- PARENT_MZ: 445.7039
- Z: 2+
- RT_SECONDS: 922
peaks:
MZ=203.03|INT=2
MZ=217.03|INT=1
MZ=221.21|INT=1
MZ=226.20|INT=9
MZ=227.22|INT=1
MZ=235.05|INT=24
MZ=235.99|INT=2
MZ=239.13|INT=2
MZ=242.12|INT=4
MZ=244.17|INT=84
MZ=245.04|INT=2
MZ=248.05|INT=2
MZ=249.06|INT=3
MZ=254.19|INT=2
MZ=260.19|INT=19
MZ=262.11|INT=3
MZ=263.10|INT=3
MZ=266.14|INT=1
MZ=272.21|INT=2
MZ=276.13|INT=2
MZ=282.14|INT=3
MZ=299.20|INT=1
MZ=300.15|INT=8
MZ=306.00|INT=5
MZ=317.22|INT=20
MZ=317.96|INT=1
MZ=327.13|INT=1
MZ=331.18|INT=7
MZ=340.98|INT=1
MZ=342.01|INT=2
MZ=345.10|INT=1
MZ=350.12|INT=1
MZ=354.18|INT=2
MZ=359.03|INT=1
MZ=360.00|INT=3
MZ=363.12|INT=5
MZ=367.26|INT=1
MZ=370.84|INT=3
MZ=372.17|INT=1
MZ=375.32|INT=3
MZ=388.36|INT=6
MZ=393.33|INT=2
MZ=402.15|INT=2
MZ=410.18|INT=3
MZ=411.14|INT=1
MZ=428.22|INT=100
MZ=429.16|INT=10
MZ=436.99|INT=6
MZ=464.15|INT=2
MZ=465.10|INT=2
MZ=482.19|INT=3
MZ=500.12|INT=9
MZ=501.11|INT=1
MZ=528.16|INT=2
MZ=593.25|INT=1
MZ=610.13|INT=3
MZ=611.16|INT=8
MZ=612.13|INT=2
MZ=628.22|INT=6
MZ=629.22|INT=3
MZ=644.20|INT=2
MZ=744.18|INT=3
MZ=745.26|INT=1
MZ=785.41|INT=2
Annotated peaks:
262.11 → y2 +DK
500.12 → y4 +HT
628.22 → y5 +Q
744.18 → b6
244.17 → y2-H2O
482.19 → y4-H2O
235.05 → a2
501.11 → y4 13C
745.26 → b6 13C
Likeliest peptide: DFQHTDK (99%)
Precursor error: +0.3 ppm
Cleavages seen: 4 of 6
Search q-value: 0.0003
Precursor neutral mass: 889.393 Da
Residues the ladder does not order: D1-F2, H4-T5

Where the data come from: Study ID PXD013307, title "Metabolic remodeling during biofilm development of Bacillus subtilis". This sample is of Bacillus subtilis subsp. subtilis NCIB 3610 = ATCC 6051 = DSM 10 origin. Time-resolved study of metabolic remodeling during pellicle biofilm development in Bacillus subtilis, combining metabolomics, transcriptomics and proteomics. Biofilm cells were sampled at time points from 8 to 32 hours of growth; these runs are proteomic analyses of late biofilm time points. Sample conditions: strain: NCIB 3610; material: pellicle biofilm cells; time: 28 h. Protease used: trypsin. Fragmentation used: HCD. Fragment m/z values are accurate only to about 0.5.